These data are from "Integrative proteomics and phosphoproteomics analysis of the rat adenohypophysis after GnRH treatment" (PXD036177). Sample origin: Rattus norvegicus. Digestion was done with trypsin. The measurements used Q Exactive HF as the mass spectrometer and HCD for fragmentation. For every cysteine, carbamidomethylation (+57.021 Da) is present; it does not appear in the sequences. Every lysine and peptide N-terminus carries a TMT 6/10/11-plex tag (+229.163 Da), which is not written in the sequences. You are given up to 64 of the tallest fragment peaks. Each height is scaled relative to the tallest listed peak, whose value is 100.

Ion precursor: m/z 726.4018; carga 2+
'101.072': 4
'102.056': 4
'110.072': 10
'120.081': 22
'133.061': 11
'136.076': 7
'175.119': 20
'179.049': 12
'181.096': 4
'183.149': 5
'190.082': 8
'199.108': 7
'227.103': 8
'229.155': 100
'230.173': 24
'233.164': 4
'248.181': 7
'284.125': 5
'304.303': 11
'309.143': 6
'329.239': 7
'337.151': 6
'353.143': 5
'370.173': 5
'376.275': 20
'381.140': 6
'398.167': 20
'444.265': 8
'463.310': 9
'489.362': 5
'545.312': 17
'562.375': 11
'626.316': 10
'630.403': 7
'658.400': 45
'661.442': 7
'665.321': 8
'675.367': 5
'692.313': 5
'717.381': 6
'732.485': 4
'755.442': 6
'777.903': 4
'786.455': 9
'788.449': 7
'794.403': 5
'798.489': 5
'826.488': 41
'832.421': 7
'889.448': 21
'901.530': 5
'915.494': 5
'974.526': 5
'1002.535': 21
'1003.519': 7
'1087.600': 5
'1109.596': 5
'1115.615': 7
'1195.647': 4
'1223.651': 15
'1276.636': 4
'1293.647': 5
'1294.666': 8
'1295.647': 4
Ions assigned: y2+ +PL at 229.155 | y6+ at 626.316 | y8+ +PA at 794.403 | b1+ +V at 329.239 | b2+ +D at 444.265 | b3+ +T at 545.312 | b4+ +L at 658.400 | b5+ +P at 755.442 | b6+ +A at 826.488 | b9+ +PEG at 1109.596 | b10+ +N at 1223.651 | a4+ at 630.403 | a6+ at 798.489 | a10+ at 1195.647 | int. PEG at 284.125 | int. PEGN at 398.167 | imm(E) at 102.056
Matches:
  VDTLPAPEGNPL (99%)
Mods: only the fixed ones
Backbone bonds with an ion: 8 of 11
Protein: Diacylglycerol kinase theta (Dgkq, D3ZEY4)
Taxon: Rattus norvegicus
Measured neutral mass: 1450.789 Da
Probable second peptide in the scan: NPYALLGEGEC, 2+, precursor 726.36. Ions: y1+ at 179.049 | b4+ at 675.367 | b5+ at 788.449 | b6+ at 901.530 | b8+ at 1087.600